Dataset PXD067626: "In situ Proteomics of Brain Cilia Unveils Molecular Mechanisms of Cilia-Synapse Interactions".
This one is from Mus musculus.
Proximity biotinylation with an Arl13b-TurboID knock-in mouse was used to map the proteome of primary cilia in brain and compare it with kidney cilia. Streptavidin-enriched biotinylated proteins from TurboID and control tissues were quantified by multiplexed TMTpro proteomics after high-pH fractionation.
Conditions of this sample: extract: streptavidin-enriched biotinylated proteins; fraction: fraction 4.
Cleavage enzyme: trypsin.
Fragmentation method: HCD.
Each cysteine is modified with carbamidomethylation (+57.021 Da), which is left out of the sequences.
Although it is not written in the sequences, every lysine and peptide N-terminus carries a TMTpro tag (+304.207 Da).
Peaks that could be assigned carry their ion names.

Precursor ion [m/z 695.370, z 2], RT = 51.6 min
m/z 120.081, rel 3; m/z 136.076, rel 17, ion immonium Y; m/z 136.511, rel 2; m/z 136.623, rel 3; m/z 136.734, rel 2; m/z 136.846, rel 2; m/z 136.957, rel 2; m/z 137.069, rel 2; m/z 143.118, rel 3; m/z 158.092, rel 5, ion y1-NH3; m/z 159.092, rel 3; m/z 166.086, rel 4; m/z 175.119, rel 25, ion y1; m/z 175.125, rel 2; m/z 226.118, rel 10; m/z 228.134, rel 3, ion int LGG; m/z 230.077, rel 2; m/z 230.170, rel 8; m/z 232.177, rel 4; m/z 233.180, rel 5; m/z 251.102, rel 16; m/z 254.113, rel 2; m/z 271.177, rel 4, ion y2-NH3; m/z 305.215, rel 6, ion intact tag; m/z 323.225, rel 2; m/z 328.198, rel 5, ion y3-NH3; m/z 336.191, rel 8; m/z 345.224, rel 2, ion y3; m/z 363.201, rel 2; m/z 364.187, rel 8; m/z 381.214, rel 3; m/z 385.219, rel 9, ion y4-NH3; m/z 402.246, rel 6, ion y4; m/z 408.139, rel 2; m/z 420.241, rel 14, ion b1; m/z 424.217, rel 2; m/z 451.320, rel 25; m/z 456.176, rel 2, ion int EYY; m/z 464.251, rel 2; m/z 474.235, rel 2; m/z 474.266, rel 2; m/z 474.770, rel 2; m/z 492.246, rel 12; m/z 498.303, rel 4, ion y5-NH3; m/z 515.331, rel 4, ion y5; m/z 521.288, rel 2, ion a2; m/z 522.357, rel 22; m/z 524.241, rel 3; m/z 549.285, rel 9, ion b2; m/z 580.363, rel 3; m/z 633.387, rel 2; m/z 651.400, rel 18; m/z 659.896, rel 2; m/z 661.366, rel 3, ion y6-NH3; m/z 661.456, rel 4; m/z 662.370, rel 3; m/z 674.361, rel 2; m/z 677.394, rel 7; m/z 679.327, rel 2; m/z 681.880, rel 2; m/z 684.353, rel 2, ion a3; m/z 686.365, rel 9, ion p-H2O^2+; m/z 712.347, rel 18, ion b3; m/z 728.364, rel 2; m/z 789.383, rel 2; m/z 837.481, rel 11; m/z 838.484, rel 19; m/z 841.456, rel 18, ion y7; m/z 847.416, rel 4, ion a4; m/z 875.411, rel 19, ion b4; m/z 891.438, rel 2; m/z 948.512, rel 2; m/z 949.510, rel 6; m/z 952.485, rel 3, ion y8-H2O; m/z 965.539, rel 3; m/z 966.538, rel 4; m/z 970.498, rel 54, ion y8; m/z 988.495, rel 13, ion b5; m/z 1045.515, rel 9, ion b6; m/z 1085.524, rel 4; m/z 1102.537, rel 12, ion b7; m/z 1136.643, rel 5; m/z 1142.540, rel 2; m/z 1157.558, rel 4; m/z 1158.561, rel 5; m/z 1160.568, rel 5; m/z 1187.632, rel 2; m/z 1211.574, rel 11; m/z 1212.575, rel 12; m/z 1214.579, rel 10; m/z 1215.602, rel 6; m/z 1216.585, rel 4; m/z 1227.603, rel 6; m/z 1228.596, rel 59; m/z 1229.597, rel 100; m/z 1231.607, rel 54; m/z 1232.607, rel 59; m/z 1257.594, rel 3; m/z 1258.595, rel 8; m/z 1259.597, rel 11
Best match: DEYYLGGLR
Estimated confidence: 0.99
Modifications: only the fixed ones | Formula: C57[13C]7H97N13[15N]2O19 | Calculated monoisotopic mass: 1388.7261 Da | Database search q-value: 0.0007 | Organism: Mus musculus | Observed mass: 1388.725 Da | Stretches of unproven order: none